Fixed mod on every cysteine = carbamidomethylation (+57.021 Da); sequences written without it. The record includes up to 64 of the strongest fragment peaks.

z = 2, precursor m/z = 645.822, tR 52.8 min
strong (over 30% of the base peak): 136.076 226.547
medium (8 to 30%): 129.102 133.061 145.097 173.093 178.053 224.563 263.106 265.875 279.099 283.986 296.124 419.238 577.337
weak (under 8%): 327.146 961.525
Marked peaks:
y1 +N: 133.061
y2 +Y: 296.124
b2 +TA: 173.093
b5 +YKI: 577.337
y2-NH3: 279.099
a2: 145.097
Y immonium: 136.076
Ranked matches:
  TAYKIPGYTYN (90%)
Modified residues: none
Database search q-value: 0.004
Protein: Peptidase S8 (JM64_08650, A0A172T4U2)
Cleavage: one end was not made by the enzyme
Residues whose order the peaks leave open: T1-A2, Y3-I5, P6-T9

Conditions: The study asks which enzymes the thermophilic anaerobic bacterium Fervidobacterium sp. 21710 uses to degrade chicken feather keratin. Cells were grown with feather or glucose as sole carbon source, and both the cellular proteome and the exoproteome were analysed by label-free shotgun proteomics and compared between feather and glucose cultures. Sample conditions: organism: Fervidobacterium sp; strain: DSM 21710; genome: CP126500. Protease: trypsin. Spectra from Orbitrap Exploris 480.